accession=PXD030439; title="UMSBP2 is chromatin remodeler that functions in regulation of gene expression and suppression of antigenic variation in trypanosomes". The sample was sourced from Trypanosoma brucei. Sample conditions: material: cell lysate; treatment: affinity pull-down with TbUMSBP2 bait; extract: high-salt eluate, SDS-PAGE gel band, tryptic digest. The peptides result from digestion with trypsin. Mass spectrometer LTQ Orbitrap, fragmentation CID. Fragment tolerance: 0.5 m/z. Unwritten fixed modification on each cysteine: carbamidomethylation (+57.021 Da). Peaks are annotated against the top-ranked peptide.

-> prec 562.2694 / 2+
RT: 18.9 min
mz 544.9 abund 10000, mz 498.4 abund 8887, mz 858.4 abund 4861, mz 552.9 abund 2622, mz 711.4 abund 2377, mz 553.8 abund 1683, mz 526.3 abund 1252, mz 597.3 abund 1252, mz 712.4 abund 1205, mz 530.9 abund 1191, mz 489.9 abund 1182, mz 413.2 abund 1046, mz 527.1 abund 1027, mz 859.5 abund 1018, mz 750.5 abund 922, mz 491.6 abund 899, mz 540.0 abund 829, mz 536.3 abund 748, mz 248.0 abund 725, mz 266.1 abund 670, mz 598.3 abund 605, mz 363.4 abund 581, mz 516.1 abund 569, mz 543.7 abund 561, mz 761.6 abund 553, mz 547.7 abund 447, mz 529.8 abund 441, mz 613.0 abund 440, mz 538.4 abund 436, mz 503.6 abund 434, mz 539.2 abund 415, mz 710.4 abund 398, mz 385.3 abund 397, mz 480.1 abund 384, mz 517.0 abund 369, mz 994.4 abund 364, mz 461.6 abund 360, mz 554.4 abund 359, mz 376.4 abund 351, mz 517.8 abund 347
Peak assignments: y8++ = 498.4, y7 = 858.4, y6 = 711.4, y4 = 526.3, y5 = 597.3, y6 isotope = 712.4, b4 = 413.2, y7 isotope = 859.5, b3-H2O = 248.0, b3 = 266.1, b6 = 598.3, a4 = 385.3
Peptide call: GAHFNAYTSR - 99%
Mods: none
Mass error: +3.2 ppm
Matched intensity: 46%
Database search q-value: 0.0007
Organism: Trypanosoma brucei
Measured neutral mass: 1122.524 Da